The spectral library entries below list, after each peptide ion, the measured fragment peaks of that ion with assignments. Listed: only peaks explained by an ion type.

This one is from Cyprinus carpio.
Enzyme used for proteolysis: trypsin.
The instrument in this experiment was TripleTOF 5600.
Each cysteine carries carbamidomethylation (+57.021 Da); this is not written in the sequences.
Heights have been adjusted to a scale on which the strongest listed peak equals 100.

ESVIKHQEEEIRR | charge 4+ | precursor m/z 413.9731
110.071[42%] [imm H]
175.117[29%] [y1]
222.657[31%] [y3^2]
314.195[11%] [y2-17]
407.213[16%] [y6-18^2]
408.883[24%] [y9^3]
409.474[27%] [precursor-18^4]
409.721[13%] [precursor-17^4]
427.285[17%] [y3-17]
446.584[24%] [y10^3]
471.249[25%] [y7-18^2]
669.365[11%] [y10^2]
942.458[15%] [y7-17]
959.495[45%] [y7]
1079.511[12%] [y8-17]
1096.550[100%] [y8]
1224.660[33%] [y9]
How sure: 99%

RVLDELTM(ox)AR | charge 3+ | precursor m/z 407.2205
120.080[10%] [b2-17^2]
175.118[3%] [y1]
228.184[4%] [a2]
246.154[7%] [y2]
256.177[6%] [b2]
329.193[10%] [y3-64]
341.265[6%] [a3]
369.260[10%] [b3]
393.192[13%] [y3]
401.215[11%] [precursor-18^3]
430.239[47%] [y4-64]
484.285[77%] [b4]
494.237[63%] [y4]
543.323[10%] [y5-64]
585.336[15%] [a5]
589.316[3%] [y5-18]
607.327[5%] [y5]
613.326[100%] [b5]
698.421[5%] [a6]
726.416[15%] [b6]
736.378[2%] [y6]
809.461[3%] [b7-18]
827.446[1%] [b7]
How sure: 99%